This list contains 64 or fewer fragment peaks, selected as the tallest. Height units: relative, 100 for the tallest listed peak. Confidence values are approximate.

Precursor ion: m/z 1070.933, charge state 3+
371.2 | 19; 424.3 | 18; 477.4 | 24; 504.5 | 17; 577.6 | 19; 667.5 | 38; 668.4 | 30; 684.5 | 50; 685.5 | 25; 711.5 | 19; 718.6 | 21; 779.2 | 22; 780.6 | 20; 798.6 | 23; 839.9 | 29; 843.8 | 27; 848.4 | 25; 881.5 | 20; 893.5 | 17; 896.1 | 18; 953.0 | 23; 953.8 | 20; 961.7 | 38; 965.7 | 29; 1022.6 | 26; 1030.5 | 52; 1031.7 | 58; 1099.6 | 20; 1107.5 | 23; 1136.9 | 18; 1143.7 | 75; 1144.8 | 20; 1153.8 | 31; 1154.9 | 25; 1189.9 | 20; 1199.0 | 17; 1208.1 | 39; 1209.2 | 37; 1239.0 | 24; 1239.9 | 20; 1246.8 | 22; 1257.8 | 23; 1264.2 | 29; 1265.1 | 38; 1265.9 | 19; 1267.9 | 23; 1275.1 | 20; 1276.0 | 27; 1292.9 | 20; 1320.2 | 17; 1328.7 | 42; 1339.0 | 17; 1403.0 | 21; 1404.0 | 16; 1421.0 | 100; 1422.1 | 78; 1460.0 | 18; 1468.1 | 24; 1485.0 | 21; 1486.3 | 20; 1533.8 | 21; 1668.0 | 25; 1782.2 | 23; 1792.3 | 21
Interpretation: NQQK[+57.0215]QLEQVIAINLLPSRDTQYLSLIK, unlikely; or [+57.0215]-NQQKQLEQVIAINLLPSRDTQYLSLIK, unlikely
Too few site-determining ions to place the modification firmly.
Assignments (first sequence): 1421.0 y12, 1422.1 y12 isotope, 684.5 b5, 1328.7 y23++, 1208.1 y21++, 667.5 b5-NH3, 1153.8 b9, 965.7 y8, 1264.2 y22++, 839.9 b14++, 1022.6 b26+++, 685.5 b5 isotope, 1154.9 b9 isotope, 1485.0 y25++, 718.6 y6-H2O, 780.6 b6-NH3, 881.5 y15++, 371.2 b3, 577.6 b9++, 896.1 b15++, 1199.0 y21-H2O++

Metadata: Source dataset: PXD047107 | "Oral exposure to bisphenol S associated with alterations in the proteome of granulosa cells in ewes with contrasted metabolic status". The sample comes from Ovis aries. Sample details: strain: Ile-de-France; material: granulosa cells from preovulatory follicles; fraction: gel band 3. Proteins were proteolysed with trypsin. The instrument in this experiment was LTQ Orbitrap Velos. MS2 resolution: low (0.5 m/z tolerance).